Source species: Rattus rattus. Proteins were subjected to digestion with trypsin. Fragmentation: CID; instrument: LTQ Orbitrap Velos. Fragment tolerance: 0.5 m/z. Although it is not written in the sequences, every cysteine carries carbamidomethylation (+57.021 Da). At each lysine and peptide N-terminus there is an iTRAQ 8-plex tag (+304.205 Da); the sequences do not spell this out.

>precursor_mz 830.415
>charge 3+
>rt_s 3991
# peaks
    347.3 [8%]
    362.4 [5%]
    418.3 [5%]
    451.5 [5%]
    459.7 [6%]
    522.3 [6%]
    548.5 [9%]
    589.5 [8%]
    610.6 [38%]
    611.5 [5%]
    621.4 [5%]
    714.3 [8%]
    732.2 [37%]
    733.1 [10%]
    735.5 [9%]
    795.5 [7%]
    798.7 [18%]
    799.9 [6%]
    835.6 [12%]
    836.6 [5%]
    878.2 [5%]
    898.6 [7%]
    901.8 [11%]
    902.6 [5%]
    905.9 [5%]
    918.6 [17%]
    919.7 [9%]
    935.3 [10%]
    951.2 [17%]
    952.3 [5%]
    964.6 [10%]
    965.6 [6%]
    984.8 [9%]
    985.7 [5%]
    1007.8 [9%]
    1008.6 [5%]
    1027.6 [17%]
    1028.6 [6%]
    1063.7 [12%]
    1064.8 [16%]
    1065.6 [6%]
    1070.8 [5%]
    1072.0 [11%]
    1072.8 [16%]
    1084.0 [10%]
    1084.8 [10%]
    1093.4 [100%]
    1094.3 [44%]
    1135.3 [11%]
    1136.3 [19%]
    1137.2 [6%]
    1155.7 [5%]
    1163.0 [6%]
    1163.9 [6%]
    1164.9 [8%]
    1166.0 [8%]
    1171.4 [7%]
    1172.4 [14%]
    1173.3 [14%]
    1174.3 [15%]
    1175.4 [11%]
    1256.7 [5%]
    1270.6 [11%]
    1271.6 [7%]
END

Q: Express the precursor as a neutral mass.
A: 2488.223 Da, which is the difference m/z − 1.00728 multiplied by 3.

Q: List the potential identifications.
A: GCVNYEGADRVEFVIETAR
Probability: 0.99

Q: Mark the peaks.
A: y10^2+ = 610.6, y13^2+ = 732.2, b14^2+ = 951.2, b6 = 1027.6, y18^2+ = 1064.8, y9 = 1063.7, y7 = 835.6, b9 = 1270.6, b16^2+ = 1072.0, b13^2+ = 901.8, y16^2+ = 935.3, y8 = 964.6, b15^2+ = 1007.8, y17^2+ = 984.8, b4 = 735.5, y5 = 589.5, y3 = 347.3, b9 isotope = 1271.6, b5 = 898.6, b2 = 522.3, b6 isotope = 1028.6, y8 isotope = 965.6, b1 = 362.4, y7 isotope = 836.6, y7^2+ = 418.3, b8 = 1155.7, b3 = 621.4, y15^2+ = 878.2

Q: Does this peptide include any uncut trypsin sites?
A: The missed-cleavage count is 1, with no cut after R10.

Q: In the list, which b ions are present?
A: b1, b2, b3, b4, b5, b6, b8, b9, b13, b14, b15 and b16.